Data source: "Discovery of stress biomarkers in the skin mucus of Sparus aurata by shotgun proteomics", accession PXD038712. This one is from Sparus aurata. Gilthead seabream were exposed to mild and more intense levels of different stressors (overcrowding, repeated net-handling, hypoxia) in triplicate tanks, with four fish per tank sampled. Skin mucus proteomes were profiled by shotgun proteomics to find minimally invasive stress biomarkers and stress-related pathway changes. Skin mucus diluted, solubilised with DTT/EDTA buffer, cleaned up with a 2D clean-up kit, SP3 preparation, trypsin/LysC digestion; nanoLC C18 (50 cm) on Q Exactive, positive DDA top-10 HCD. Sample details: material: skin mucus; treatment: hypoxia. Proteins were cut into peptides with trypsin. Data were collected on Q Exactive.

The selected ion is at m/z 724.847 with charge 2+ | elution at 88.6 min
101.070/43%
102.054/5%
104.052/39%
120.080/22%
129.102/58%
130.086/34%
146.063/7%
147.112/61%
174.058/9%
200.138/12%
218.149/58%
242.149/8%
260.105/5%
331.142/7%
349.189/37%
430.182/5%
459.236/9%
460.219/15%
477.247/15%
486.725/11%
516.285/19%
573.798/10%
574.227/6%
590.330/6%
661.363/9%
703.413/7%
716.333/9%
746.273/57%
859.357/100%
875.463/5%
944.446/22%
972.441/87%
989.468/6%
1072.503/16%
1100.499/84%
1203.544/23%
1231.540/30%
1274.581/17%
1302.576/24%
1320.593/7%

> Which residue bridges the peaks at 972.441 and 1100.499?
Delta = 128.058; match: glutamine (Q) (residue mass 128.059).

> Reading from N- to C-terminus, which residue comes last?
That is lysine (K).

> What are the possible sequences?
(+42.01)-MEDRGDLIQMAK, secure, 99%

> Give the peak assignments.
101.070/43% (imm(Q))
102.054/5% (imm(E))
104.052/39% (imm(M))
120.080/22% (unassigned)
129.102/58% (y1-H2O)
130.086/34% (y1-NH3)
146.063/7% (a1)
147.112/61% (y1)
174.058/9% (b1)
200.138/12% (y2-H2O)
218.149/58% (y2)
242.149/8% (internal-IQ)
260.105/5% (internal-QM)
331.142/7% (internal-QMA)
349.189/37% (y3)
430.182/5% (b7 2+)
459.236/9% (y4-H2O)
460.219/15% (y4-NH3)
477.247/15% (y4)
486.725/11% (b8 2+)
516.285/19% (y9 2+)
573.798/10% (y10 2+)
574.227/6% (b4)
590.330/6% (y5)
661.363/9% (unassigned)
703.413/7% (y6)
716.333/9% (p-NH3 2+)
746.273/57% (b6)
859.357/100% (b7)
875.463/5% (y8)
944.446/22% (a8)
972.441/87% (b8)
989.468/6% (unassigned)
1072.503/16% (a9)
1100.499/84% (b9)
1203.544/23% (a10)
1231.540/30% (b10)
1274.581/17% (a11)
1302.576/24% (b11)
1320.593/7% (unassigned)

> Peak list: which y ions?
y1, y2, y3, y4, y5, y6, y8, y9 and y10.

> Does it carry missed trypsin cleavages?
missed=1; after R4.

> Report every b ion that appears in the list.
b1, b4, b6, b7, b8, b9, b10 and b11.